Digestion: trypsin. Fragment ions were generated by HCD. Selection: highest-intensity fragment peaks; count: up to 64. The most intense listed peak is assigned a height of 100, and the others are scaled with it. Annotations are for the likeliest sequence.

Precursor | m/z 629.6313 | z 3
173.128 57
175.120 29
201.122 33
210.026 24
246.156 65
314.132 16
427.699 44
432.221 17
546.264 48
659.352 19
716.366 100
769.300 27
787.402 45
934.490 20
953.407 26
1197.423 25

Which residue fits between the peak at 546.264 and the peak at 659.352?
Gap of 113.088 observed, consistent with residue mass 113.084 for leucine or isoleucine (L/I).

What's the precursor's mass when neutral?
Computed: 1885.872 Da. Method: (m/z − 1.00728) × 3.

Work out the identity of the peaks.
y1 (175.12) | a2 (201.12) | y2 (246.16) | y4 (432.22) | y5 (546.26) | y6 (659.35) | y7 (716.37) | b6 (769.30) | y8 (787.40) | y9 (934.49) | b8 (953.41)

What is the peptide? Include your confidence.
LDEHNC(cam)LAFAGLNADAR
Match confidence: 99%

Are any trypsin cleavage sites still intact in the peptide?
No.

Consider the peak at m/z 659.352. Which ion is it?
The peak at m/z 659.352 is assigned to y6, which represents the last 6 residues (LNADAR), charge 1+.

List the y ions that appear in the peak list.
y1, y2, y4, y5, y6, y7, y8 and y9.